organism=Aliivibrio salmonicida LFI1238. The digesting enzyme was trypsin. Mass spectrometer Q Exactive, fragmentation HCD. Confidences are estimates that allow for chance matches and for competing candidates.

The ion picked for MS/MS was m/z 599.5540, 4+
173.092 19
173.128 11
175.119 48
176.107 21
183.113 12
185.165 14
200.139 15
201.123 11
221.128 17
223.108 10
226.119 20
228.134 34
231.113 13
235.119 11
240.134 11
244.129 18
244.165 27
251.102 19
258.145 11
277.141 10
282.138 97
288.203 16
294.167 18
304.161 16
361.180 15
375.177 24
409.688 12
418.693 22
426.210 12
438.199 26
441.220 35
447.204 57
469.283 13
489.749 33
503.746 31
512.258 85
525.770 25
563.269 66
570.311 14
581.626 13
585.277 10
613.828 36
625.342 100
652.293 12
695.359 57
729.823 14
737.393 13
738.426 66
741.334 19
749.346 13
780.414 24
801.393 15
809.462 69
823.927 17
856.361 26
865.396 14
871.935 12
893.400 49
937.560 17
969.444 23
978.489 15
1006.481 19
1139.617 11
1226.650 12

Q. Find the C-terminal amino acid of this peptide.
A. It is arginine (R).

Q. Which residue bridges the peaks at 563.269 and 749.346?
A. A difference of 186.077 is observed; it matches tryptophan (W), residue mass 186.079.

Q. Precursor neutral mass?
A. (m/z − 1.00728) × 4 = 2394.187 Da.

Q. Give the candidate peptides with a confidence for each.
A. HRGPDWSGIYSSDKAILAHER
Conf.: near certain

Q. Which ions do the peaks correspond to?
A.
mz,ion
175.119,y1
200.139,KA internal
223.108,YS-28 internal
240.134,SGI-18 internal
244.129,DK internal
251.102,YS internal
258.145,SGI internal
277.141,b2-17
282.138,b5(2+)
294.167,b2
304.161,y2
375.177,b6(2+)
409.688,b7-18(2+)
418.693,b7(2+)
426.210,RGPD internal
438.199,b8-18(2+)
441.220,y3
447.204,b8(2+)
469.283,y8(2+)
503.746,b9(2+)
512.258,y4
563.269,b5
570.311,y10(2+)
585.277,b10(2+)
613.828,y11(2+)
625.342,y5
695.359,y12(2+)
729.823,b13(2+)
738.426,y6
749.346,b6
780.414,y14(2+)
809.462,y7
823.927,y15(2+)
893.400,b8
937.560,y8
978.489,a9
1006.481,b9
1139.617,y10
1226.650,y11